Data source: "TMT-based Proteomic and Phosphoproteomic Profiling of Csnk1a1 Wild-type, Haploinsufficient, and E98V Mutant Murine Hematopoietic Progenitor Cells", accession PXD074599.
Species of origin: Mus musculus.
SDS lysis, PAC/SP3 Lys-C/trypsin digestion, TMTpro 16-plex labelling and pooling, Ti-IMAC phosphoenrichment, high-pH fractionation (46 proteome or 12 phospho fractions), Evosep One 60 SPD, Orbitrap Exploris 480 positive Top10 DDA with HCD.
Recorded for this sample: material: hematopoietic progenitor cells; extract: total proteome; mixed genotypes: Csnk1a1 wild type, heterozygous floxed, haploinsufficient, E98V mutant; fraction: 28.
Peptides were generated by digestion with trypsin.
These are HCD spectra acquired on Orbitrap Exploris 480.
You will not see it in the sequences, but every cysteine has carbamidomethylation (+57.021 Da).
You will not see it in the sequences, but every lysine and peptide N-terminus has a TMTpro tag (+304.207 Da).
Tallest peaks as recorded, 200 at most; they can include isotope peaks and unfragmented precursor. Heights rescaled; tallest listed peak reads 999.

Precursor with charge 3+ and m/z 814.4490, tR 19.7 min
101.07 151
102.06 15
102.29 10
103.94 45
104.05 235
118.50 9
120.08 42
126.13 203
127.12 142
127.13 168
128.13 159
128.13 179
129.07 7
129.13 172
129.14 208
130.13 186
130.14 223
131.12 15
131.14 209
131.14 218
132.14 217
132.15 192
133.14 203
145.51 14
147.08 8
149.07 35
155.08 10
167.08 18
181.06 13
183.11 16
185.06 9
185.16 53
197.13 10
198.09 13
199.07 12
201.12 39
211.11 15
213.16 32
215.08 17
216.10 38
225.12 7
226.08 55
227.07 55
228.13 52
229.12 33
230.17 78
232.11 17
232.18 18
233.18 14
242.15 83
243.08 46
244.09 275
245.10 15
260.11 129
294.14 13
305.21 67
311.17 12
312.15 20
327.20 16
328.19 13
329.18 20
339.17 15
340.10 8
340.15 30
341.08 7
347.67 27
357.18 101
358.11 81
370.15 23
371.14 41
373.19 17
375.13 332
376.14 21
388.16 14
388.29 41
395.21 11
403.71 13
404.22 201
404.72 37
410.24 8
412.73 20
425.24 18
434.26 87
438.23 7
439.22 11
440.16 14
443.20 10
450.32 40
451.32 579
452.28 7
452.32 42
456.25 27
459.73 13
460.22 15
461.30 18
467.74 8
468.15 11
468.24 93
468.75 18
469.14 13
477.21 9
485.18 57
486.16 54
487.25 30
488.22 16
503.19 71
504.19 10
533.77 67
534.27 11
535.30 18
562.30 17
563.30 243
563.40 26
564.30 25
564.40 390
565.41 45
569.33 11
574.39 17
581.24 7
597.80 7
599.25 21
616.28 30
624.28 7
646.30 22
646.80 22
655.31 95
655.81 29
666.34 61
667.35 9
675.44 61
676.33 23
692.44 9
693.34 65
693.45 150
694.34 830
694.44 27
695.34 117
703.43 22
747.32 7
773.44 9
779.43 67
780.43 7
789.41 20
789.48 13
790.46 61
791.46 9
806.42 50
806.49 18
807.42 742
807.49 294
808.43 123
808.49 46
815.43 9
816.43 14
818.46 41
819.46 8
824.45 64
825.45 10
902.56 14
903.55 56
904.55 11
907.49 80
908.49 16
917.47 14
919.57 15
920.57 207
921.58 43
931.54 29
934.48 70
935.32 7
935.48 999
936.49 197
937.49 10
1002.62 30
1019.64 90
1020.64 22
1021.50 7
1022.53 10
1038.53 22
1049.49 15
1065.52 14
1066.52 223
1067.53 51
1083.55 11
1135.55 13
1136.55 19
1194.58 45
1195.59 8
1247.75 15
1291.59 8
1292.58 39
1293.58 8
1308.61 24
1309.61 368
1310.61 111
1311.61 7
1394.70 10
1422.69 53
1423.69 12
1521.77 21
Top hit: EEMLQMQDIVLNEIK, probability 99%
Calculated mass: 2440.3203 Da; Share of listed intensity explained: 82%; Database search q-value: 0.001; Source protein: DNA polymerase beta (Polb, Q8K409); Species: Mus musculus; Observed mass: 2440.325 Da
Peaks accounted for: 101.07 [immonium Q]; 102.06 [immonium E]; 104.05 [immonium M]; 126.13 [reporter ion]; 127.12 [reporter ion]; 127.13 [reporter ion]; 128.13 [reporter ion]; 128.13 [reporter ion]; 129.13 [reporter ion]; 129.14 [reporter ion]; 130.13 [reporter ion]; 130.14 [reporter ion]; 131.14 [reporter ion]; 131.14 [reporter ion]; 132.14 [reporter ion]; 132.15 [reporter ion]; 133.14 [reporter ion]; 185.16 [internal IV-CO]; 201.12 [internal DI-CO]; 213.16 [internal IV]; 216.10 [internal QD-CO]; 228.13 [internal LN]; 229.12 [internal DI]; 232.11 [internal QM-CO]; 242.15 [internal LQ]; 244.09 [internal QD]; 245.10 [internal QD isotope]; 260.11 [internal QM]; 305.21 [cleaved tag]; 327.20 [internal VLN]; 328.19 [internal DIV]; 357.18 [internal QDI]; 373.19 [internal MLQ]; 375.13 [internal MQD]; 376.14 [internal MQD isotope]; 388.16 [internal QMQ]; 434.26 [b1]; 451.32 [y1]; 452.28 [y5-NH3++]; 452.32 [y1 isotope]; 456.25 [internal QDIV]; 488.22 [internal MQDI]; 503.19 [internal QMQD]; 504.19 [internal QMQD isotope]; 535.30 [a2]; 563.30 [b2]; 564.30 [b2 isotope]; 564.40 [y2]; 565.41 [y2 isotope]; 666.34 [a3]; 667.35 [a3 isotope]; 675.44 [y3-H2O]; 676.33 [b3-H2O]; 693.45 [y3]; 694.34 [b3]; 694.44 [y3 isotope]; 695.34 [b3 isotope]; 779.43 [a4]; 780.43 [a4 isotope]; 789.41 [b4-H2O]; 789.48 [y4-H2O]; 790.46 [y4-NH3]; 791.46 [y4-NH3 isotope]; 807.42 [b4]; 807.49 [y4]; 808.43 [b4 isotope]; 808.49 [y4 isotope]; 902.56 [y5-H2O]; 903.55 [y5-NH3]; 904.55 [y5-NH3 isotope]; 907.49 [a5]; 908.49 [a5 isotope]; 917.47 [b5-H2O]; 920.57 [y5]; 921.58 [y5 isotope]; 935.48 [b5]; 936.49 [b5 isotope]; 937.49 [b5 2nd isotope]; 1002.62 [y6-NH3]; 1019.64 [y6]; 1020.64 [y6 isotope]; 1038.53 [a6]; 1049.49 [b6-NH3]; 1066.52 [b6]; 1067.53 [b6 isotope]; 1194.58 [b7]; 1195.59 [b7 isotope]; 1247.75 [y8]; 1291.59 [b8-H2O]; 1292.58 [b8-NH3]; 1293.58 [b8-NH3 isotope]; 1309.61 [b8]; 1310.61 [b8 isotope]; 1311.61 [b8 2nd isotope]; 1394.70 [a9]; 1422.69 [b9]; 1423.69 [b9 isotope]; 1521.77 [b10]